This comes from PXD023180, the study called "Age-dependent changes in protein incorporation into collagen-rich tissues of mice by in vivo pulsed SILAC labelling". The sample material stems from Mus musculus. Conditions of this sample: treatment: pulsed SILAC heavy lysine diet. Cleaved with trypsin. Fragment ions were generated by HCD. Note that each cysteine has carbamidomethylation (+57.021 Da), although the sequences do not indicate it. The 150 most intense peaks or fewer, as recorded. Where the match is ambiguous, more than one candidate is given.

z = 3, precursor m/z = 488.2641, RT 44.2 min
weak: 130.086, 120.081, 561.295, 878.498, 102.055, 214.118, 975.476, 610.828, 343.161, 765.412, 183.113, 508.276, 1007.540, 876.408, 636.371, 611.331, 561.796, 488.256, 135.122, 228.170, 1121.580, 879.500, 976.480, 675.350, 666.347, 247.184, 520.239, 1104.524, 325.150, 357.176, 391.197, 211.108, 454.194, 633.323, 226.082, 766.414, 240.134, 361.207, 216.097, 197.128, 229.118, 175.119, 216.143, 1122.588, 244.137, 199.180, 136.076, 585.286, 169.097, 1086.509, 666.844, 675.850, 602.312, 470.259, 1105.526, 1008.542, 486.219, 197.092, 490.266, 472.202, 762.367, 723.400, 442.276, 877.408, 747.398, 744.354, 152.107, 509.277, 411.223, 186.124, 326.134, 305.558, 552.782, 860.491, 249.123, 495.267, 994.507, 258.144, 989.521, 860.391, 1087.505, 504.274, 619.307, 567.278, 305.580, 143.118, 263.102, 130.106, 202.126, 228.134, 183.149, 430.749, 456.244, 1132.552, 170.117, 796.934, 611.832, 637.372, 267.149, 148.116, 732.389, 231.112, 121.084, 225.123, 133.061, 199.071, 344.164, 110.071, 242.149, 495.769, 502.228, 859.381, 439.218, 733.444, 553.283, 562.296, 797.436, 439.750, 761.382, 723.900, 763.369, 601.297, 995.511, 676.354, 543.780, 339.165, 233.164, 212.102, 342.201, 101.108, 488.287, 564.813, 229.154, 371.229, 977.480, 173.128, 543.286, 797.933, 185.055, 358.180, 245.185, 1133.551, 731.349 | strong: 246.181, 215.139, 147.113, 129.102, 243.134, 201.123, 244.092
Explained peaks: 147.113 (y1 +K) | 246.181 (y2 +V) | 361.207 (y3 +D) | 508.276 (y4 +F) | 636.371 (y5 +K) | 765.412 (y6 +E) | 878.498 (y7 +L) | 439.750 (y7^2) | 1007.540 (y8 +E) | 504.274 (y8^2) | 1121.580 (y9 +N) | 561.295 (y9^2) | 610.828 (y10^2 +V) | 675.350 (y11^2 +E) | 243.134 (b2 +LE) | 342.201 (b3 +V) | 456.244 (b4 +N) | 585.286 (b5 +E) | 129.102 (y1-18) | 130.086 (y1-17) | 228.170 (y2-18) | 229.154 (y2-17) | 490.266 (y4-18) | 747.398 (y6-18) | 860.491 (y7-18) | 430.749 (y7-18^2) | 989.521 (y8-18) | 495.267 (y8-18^2) | 552.782 (y9-17^2) | 602.312 (y10-17^2) | 666.347 (y11-18^2) | 225.123 (b2-18) | 439.218 (b4-17) | 567.278 (b5-18) | 215.139 (a2) | 186.124 (VN-28 internal) | 201.123 (EV-28 internal) | 211.108 (EV-18 internal) | 214.118 (VN internal) | 216.097 (NE-28 internal) | 226.082 (NE-18 internal) | 229.118 (EV internal) | 240.134 (EK-18 internal) | 244.092 (NE internal) | 258.144 (EK internal) | 263.102 (FD internal) | 325.150 (EVN-18 internal) | 339.165 (NEL-18 internal) | 343.161 (EVN internal) | 357.176 (NEL internal) | 371.229 (LEK internal) | 391.197 (KFD internal) | 472.202 (EVNE internal) | 486.219 (NELE internal) | 520.239 (EKFD internal) | 101.108 (imm(K)) | 102.055 (imm(E)) | 120.081 (imm(F)) | 121.084 (imm(F)+i) | 130.106 (y1-18+i) | 148.116 (y1+i) | 202.126 (EV-28 internal+i) | 216.143 (a2+i) | 244.137 (b2+i) | 247.184 (y2+i) | 344.164 (EVN internal+i) | 358.180 (NEL internal+i) | 495.769 (y8-18^2+i) | 509.277 (y4+i) | 553.283 (y9-17^2+i) | 561.796 (y9^2+i) | 562.296 (y9^2+2i) | 611.331 (y10^2+i) | 611.832 (y10^2+2i) | 637.372 (y5+i) | 666.844 (y11-18^2+i) | 675.850 (y11^2+i) | 676.354 (y11^2+2i) | 766.414 (y6+i) | 879.500 (y7+i) | 1008.542 (y8+i) | 1122.588 (y9+i)
Best match: LEVNELEKFDVK
Probability correct: 0.99
Mods: none
Formula: C66H107N15O22
Monoisotopic mass: 1461.7715 Da
Share of listed intensity explained: 77%
Cleavages seen: 11 of 11
Neutral mass: 1461.770 Da
Order not fixed by the main ion series: none